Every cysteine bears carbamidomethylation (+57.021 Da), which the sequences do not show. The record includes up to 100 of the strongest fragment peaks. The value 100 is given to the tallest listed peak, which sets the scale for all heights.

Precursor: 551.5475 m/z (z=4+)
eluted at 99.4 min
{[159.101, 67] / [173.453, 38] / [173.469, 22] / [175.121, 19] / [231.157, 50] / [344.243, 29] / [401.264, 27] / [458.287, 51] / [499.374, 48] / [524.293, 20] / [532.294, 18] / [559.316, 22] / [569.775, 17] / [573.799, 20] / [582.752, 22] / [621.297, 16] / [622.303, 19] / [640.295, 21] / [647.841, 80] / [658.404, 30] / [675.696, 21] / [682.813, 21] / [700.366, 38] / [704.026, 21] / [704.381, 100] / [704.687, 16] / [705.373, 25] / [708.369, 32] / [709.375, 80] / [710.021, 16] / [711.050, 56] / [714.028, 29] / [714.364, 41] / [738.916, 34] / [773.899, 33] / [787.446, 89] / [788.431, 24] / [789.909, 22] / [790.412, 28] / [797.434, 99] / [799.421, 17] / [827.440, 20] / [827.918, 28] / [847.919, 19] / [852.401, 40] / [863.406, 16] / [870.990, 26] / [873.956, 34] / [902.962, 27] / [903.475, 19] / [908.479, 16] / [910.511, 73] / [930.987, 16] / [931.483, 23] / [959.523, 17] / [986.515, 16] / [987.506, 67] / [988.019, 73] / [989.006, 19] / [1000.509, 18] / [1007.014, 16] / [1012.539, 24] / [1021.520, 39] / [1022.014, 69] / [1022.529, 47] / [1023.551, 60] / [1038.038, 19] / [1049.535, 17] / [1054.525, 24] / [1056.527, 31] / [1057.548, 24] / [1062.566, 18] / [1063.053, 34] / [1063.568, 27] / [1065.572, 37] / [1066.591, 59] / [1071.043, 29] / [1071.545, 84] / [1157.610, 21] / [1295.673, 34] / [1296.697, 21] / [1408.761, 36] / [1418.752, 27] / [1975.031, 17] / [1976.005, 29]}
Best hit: GRLGGTVELPCHLLPPTTER
Confidence: confident
PTMs: only the fixed ones | Formula: C95H159N29O29S | Precursor error: +1.3 ppm | Share of listed intensity explained: 39% | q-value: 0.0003 | Measured neutral mass: 2202.161 Da
Explained peaks: 175.121: y1; 700.366: y6; 159.101: z1; 797.434: z7; 910.511: z8; 524.293: z9^2; 709.375: z12^2; 773.899: z13^2; 873.956: z15^2; 930.987: z17^2; 1065.572: z19^2; 231.157: c2; 344.243: c3; 401.264: c4; 458.287: c5; 658.404: c7; 787.446: c8; 1157.610: c11; 647.841: c12^2; 704.381: c13^2; 1023.551: c19^2; 1418.752: z12+H; 1975.031: z18+H; 931.483: z17^2 iso1

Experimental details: Taxonomy: Mus musculus. Sample details: run type: fraction series; strain: C57BL/6; material: cerebellum; extract: synaptosome fraction; treatment: DSSO cross-linking; fraction: SCX fraction 19. Proteins were digested with trypsin. The instrument in this experiment was LTQ Orbitrap Elite; ions were fragmented by ETD.